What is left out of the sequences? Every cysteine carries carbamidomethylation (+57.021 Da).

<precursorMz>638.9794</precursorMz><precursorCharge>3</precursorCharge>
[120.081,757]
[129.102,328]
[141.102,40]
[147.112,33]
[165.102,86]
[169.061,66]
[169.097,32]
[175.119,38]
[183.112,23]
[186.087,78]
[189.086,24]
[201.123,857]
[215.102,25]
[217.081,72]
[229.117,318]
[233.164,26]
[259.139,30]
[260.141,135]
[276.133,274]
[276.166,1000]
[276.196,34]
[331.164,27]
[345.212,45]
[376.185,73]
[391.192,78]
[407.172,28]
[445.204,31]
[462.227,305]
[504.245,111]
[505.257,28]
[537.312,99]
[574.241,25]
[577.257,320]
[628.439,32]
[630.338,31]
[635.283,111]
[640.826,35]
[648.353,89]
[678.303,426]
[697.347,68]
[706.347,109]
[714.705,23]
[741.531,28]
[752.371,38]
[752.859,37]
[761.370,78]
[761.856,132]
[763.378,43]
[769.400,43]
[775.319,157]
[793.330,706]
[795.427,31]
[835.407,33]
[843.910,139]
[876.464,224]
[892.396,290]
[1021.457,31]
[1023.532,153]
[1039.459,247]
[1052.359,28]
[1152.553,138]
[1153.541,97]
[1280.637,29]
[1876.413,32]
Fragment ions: 276.166: y2; 201.123: a2; 120.081: Imm-F; 793.330: y7; 678.303: y6; 577.257: y5; 229.117: b2; 462.227: y4; 892.396: y8; 276.133: internal FQ; 1039.459: y9; 876.464: b7; 775.319: y7-H2O; 1023.532: b8; 843.910: y14^2+; 1152.553: y10; 260.141: internal MK; 761.856: y13-NH3^2+; 504.245: b4; 635.283: b5; 706.347: y12^2+; 391.192: y3; 761.370: y13-H2O^2+; 376.185: b3; 217.081: internal DT; 697.347: y12-H2O^2+; 763.378: b6; 175.119: y1; 640.826: y11^2+; 1021.457: y9-H2O; 445.204: y4-NH3; 259.139: y2-NH3; 1280.637: y11; 407.172: internal FQM; 215.102: internal VD; 189.086: internal DT-CO
Top candidate: DLFQMKLFVDTDADTR (0.99)
Elemental formula: C84H131N21O28S; Precursor mass error: -1.5 ppm; Cleavages seen: 14 of 15; Protein match: Uridine-cytidine kinase 2 (UCK2, Q9BZX2); Position in protein: 147-162; Observed mass: 1913.916 Da; Order taken from the database: D1-L2

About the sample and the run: The origin of the sample is Homo sapiens. The digesting enzyme was trypsin. Ions fragmented via HCD.